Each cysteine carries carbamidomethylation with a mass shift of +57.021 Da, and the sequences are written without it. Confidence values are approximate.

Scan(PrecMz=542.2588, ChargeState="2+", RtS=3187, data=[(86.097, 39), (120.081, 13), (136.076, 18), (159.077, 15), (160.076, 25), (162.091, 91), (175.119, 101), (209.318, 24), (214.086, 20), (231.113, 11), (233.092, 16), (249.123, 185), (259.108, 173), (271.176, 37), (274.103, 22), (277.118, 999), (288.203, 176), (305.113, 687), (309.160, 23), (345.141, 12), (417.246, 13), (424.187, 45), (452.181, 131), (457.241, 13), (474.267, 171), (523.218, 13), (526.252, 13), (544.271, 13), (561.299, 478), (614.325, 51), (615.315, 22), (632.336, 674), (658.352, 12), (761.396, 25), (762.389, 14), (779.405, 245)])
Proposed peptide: (+26)-YAYEGADIR 40%
Ions assigned: 175.119: y1; 288.203: y2; 474.267: y4; 424.187: b3; 271.176: y2-NH3; 457.241: y4-NH3; 162.091: a1; 86.097: Imm-L/I; 136.076: Imm-Y

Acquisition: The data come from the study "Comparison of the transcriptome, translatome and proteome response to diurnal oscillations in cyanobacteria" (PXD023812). The biological source of the sample is Synechocystis sp. PCC 6803 substr. GT-I. Conditions of this sample: strain: PCC 6803 substrain GT-I; material: cells; medium: BG-11; setting: turbidostat photobioreactor, artificial day-night light regime, 7% CO2. Peptides were produced with trypsin as the protease. The measurements used Q Exactive HF as the mass spectrometer and HCD for fragmentation.